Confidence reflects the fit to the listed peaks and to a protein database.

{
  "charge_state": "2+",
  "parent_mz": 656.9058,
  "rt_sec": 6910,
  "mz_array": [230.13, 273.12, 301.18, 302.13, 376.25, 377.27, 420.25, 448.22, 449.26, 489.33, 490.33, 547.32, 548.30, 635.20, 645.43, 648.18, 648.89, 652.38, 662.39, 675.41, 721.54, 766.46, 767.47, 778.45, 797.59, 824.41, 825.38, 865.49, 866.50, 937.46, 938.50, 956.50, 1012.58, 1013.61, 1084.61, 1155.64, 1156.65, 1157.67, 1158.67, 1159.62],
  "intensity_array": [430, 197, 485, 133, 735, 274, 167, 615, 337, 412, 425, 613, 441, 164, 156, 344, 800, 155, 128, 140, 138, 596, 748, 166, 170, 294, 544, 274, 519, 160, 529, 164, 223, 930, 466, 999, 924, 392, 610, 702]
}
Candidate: (+229.16)-AFVNYLK(+229.16)
Conf.: high
Mods: a TMT 6/10/11-plex tag on the N-terminus and a TMT 6/10/11-plex tag on K7; Matched intensity: 36%; Cleavages seen: 6 of 6; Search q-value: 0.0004; Protein's organism: Homo sapiens; Measured neutral mass: 1311.797 Da; Residues whose order the peaks leave open: none
Explained peaks: 648.89 precursor-NH3++ | 376.25 y(1)+ | 448.22 b(2)+ | 547.32 b(3)+ | 766.46 y(4)+ | 301.18 b(1)+ | 489.33 y(2)+ | 648.18 precursor-H2O++ | 824.41 b(5)+ | 865.49 y(5)+ | 1012.58 y(6)+ | 273.12 a(1)+ | 420.25 a(2)+ | 937.46 b(6)+ | 652.38 y(3)+

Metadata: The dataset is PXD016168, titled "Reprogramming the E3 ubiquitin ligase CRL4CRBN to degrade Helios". Sampled organism(s): Homo sapiens. The sample: run type: fraction series; strain: Jurkat; material: cells; health: T-cell acute lymphoblastic leukemia cell line; time: 4 hours; tmt channels: vehicle (DMSO) x3, ALV1 1 µM, ALV2 1 µM; fraction: 4. Proteolysis: trypsin. Spectra from Orbitrap Fusion Lumos, fragmentation method CID. Fragments were measured at unit resolution, so match them within 0.5 m/z.